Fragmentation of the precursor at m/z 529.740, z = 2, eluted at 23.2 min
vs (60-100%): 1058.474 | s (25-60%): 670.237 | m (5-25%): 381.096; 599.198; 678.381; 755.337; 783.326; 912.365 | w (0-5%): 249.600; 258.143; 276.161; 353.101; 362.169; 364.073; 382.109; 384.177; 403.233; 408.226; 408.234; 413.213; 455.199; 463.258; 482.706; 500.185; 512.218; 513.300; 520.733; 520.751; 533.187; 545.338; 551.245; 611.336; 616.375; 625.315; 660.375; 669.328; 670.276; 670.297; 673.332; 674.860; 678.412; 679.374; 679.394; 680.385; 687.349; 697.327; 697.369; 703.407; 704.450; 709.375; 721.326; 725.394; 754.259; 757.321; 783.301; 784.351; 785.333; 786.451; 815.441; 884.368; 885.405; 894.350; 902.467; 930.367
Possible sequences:
1. Y(+79.97)HFAALEK, 99%
Calculated mass: 1057.4634 Da
Intensity explained: 72%
Backbone bonds with an ion: 6 of 7
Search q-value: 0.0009
From protein: CWF19-like protein 1 (CWF19L1, Q69YN2)
Residues: 192-199
Organism: Homo sapiens
Marked peaks: 258.143 = y2-H2O | 353.101 = a2 | 381.096 = b2 | 403.233 = int FAAL | 408.226 = y7(2+) | 513.300 = y5-H2O | 520.733 = precursor-H2O(2+) | 599.198 = b4 | 660.375 = y6-H2O | 670.237 = b5 | 678.381 = y6 | 783.326 = b6 | 815.441 = y7 | 884.368 = a7 | 894.350 = b7-H2O | 912.365 = b7 | 1058.474 = precursor

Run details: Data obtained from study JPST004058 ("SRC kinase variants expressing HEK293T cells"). The sample was taken from Homo sapiens. Recorded for this sample: strain: HEK293T; material: cell lysate; extract: TiO2 phosphopeptide enrichment. Proteins were subjected to digestion with trypsin.